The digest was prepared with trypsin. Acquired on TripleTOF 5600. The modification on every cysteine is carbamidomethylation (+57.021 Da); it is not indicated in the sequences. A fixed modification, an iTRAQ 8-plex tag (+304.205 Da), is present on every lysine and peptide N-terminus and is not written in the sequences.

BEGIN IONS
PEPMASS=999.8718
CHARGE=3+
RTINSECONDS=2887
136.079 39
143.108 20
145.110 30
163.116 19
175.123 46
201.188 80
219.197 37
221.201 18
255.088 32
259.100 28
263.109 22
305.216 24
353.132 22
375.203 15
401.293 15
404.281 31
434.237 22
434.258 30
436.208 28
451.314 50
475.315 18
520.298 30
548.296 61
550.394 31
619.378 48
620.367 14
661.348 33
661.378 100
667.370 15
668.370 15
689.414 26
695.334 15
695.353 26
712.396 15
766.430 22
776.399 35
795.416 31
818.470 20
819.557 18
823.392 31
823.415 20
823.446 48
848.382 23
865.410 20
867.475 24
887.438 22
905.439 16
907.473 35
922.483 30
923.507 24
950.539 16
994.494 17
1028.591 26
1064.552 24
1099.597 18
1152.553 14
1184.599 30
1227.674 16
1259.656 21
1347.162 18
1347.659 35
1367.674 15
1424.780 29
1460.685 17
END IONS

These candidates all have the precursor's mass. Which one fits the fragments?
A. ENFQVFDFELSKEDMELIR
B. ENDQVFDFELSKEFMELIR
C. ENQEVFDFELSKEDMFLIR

ENFQVFDFELSKEDMELIR, candidate A.

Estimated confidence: 0.99
Fragment assignments:
  375.203 FQV internal
  401.293 y3
  434.258 b1
  520.298 a2
  548.296 b2
  661.378 y5
  667.370 a3
  695.353 b3
  776.399 y6
  823.415 b4
  887.438 y7-H2O
  905.439 y7
  907.473 y12 2+
  922.483 b5
  1184.599 b7
  1347.162 b17-NH3 2+
  1347.659 b17-NH3 2+ M+1
  1424.780 y9
  1460.685 b9